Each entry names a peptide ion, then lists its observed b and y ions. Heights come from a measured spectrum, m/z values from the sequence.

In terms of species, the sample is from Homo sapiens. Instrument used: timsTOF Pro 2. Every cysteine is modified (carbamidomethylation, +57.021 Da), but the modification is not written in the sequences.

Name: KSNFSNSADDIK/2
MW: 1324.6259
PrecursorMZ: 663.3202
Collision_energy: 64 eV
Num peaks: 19
216.134 81 b2
260.197 46 y2
330.177 68 b3
375.224 78 y3
477.246 59 b4
490.251 52 y4
561.288 44 y5
564.278 54 b5
648.320 36 y6
678.321 61 b6
762.363 63 y7
765.353 64 b7
836.390 100 b8
849.395 48 y8
951.417 25 b9
996.463 93 y9
1066.444 71 b10
1110.506 60 y10
1197.538 85 y11

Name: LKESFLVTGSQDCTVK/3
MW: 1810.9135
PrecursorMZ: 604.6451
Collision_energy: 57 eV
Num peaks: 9
242.186 42 b2
371.229 61 b3
507.260 100 y4
605.329 46 b5
622.286 34 y5
837.377 50 y7
894.399 53 y8
995.446 19 y9
1094.515 8 y10

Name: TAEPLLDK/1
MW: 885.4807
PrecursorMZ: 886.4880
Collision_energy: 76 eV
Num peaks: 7
262.140 58 y2
302.135 100 b3
375.224 30 y3
399.187 27 b4
512.271 29 b5
585.361 52 y5
740.383 23 b7

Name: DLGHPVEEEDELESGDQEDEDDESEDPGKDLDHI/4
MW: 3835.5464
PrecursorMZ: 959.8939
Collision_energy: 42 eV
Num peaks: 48
132.102 17 y1
229.118 10 b2
269.161 18 y2
286.140 12 b3
384.188 7 y3
399.211 13 y7++
423.199 39 b4
439.206 9 b8++
447.738 20 y8++
497.272 19 y4
503.727 19 b9++
520.251 13 b5
561.241 6 b10++
612.299 18 y5
613.288 18 y11++
619.320 29 b6
677.810 6 y12++
735.323 13 y13++
740.394 15 y6
748.362 26 b7
790.342 11 b14++
792.837 13 y14++
797.415 26 y7
857.358 10 y15++
877.405 14 b8
894.468 100 y8
940.395 7 b17++
979.393 11 y17++
1006.448 16 b9
1009.495 11 y9
1062.430 9 b19++
1121.475 29 b10
1129.446 12 y20++
1138.537 10 y10
1225.570 20 y11
1237.484 15 y22++
1250.517 43 b11
1354.612 10 y12
1363.601 13 b12
1469.639 24 y13
1492.644 22 b13
1579.676 9 b14
1584.666 6 y14
1636.697 5 b15
1670.648 2 b30++
1713.709 7 y15
1828.736 4 y16
1957.778 8 y17

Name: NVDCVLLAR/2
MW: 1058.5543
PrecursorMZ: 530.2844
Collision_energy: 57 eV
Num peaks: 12
175.119 11 y1
214.119 30 b2
246.156 23 y2
329.146 15 b3
359.240 36 y3
472.324 54 y4
489.176 7 b4
571.393 23 y5
731.423 39 y6
814.413 4 b7
846.450 100 y7
945.519 11 y8

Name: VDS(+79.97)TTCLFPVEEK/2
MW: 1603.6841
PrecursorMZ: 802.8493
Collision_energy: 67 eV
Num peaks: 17
215.103 29 b2
276.155 32 y2
382.101 15 b3
405.198 66 y3
483.149 13 b4
504.266 50 y4
601.319 100 y5
744.227 7 b6
748.388 64 y6
857.311 8 b7
861.472 30 y7
1004.379 7 b8
1021.502 23 y8
1122.550 24 y9
1223.598 9 y10
1390.596 2 y11
1505.623 6 y12

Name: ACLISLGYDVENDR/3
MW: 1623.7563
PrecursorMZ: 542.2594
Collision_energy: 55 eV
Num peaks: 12
175.119 29 y1
232.075 81 b2
290.146 26 y2
345.159 25 b3
404.189 25 y3
458.243 49 b4
533.231 100 y4
584.267 23 y10++
632.300 56 y5
747.327 74 y6
910.390 12 y7
967.412 21 y8

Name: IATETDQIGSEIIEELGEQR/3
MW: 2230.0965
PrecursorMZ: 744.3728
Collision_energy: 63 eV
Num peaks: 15
303.178 53 y2
432.220 42 y3
489.242 100 y4
602.326 55 y5
631.293 54 b6
731.368 40 y6
759.352 17 b7
860.411 78 y7
872.436 7 b8
929.457 45 b9
973.471 44 y17++
973.495 40 y8
1016.490 24 b10
1086.579 36 y9
1359.675 22 y12

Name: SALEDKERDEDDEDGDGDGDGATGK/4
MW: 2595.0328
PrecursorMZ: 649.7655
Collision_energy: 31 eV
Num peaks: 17
147.113 24 y1
159.076 100 b2
204.134 23 y2
305.182 11 y3
376.219 9 y4
401.203 17 b4
433.241 15 y5
548.267 12 y6
587.273 9 b10++
605.289 16 y7
644.325 16 b6
702.300 16 b12++
720.316 8 y8
777.337 5 y9
892.364 5 y10
1288.565 11 b11
1403.592 12 b12

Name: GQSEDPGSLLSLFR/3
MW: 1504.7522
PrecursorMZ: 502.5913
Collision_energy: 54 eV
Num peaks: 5
435.271 67 y3
522.303 100 y4
635.388 75 y5
835.504 34 y7
989.578 23 y9

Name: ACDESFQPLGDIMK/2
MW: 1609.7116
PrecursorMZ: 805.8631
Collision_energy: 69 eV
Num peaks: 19
232.075 10 b2
278.153 35 y2
347.102 34 b3
391.237 20 y3
476.145 20 b4
506.264 14 y4
563.177 22 b5
563.286 9 y5
676.370 18 y6
710.245 30 b6
773.423 100 y7
838.304 9 b7
901.481 10 y8
1048.550 7 y9
1105.462 10 b10
1135.582 9 y10
1264.624 13 y11
1333.573 12 b12
1379.651 27 y12

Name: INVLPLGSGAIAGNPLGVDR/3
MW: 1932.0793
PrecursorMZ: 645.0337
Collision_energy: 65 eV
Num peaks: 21
175.119 11 y1
228.134 69 b2
290.146 12 y2
327.203 47 b3
389.214 19 y3
446.236 45 y4
537.340 18 b5
559.320 22 y5
570.312 21 y12++
656.373 33 y6
770.416 4 y7
827.437 41 y8
851.499 12 b9
898.474 100 y9
1011.558 29 y10
1082.595 17 y11
1139.617 17 y12
1226.649 20 y13
1283.670 21 y14
1396.754 19 y15
1493.807 17 y16

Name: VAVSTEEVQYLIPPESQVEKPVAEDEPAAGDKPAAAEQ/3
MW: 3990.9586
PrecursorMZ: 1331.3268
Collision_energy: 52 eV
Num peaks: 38
147.076 46 y1
171.113 50 b2
270.181 37 b3
357.213 57 b4
586.283 54 y6
587.304 16 b6
714.378 30 y7
716.346 100 b7
785.355 41 y16++
815.415 33 b8
829.405 25 y8
886.427 35 y9
943.473 58 b9
947.463 31 y19++
1061.519 31 y21++
1106.536 36 b10
1125.548 50 y22++
1125.553 23 y12
1162.605 7 b21++
1219.620 67 b11
1233.585 38 y24++
1254.596 31 y13
1330.638 87 y26++
1332.705 7 b12
1369.623 51 y14
1387.180 30 y27++
1443.722 35 y28++
1498.666 38 y15
1526.810 40 b14
1569.703 22 y16
1582.288 23 b30++
1589.283 25 y30++
1638.817 28 y31++
1639.801 27 b31++
1703.849 31 b32++
1765.824 43 y18
1767.860 11 y33++
1893.919 6 y19

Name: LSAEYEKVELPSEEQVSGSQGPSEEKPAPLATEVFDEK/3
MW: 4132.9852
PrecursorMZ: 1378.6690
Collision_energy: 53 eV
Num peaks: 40
147.113 95 y1
391.182 48 y3
401.203 58 b4
538.251 17 y4
564.266 27 b5
637.319 45 y5
693.309 53 b6
766.362 45 y6
802.888 43 b14++
821.404 25 b7
851.930 63 y15++
867.409 50 y7
920.472 47 b8
938.447 58 y8
972.483 41 y18++
1049.515 61 b9
1051.531 8 y9
1148.583 31 y10
1152.056 57 y22++
1162.599 73 b10
1201.590 36 y23++
1216.577 24 b23++
1219.620 47 y11
1265.619 65 y24++
1316.673 29 y12
1346.684 43 b12
1444.768 43 y13
1475.726 29 b13
1486.704 100 y28++
1493.712 17 b28++
1543.246 63 y29++
1573.811 25 y14
1607.767 51 y30++
1684.823 45 b32++
1831.896 8 b16
1886.938 8 y17
1918.928 22 b17
1929.926 20 b36++
1931.923 19 y35++
1943.960 61 y18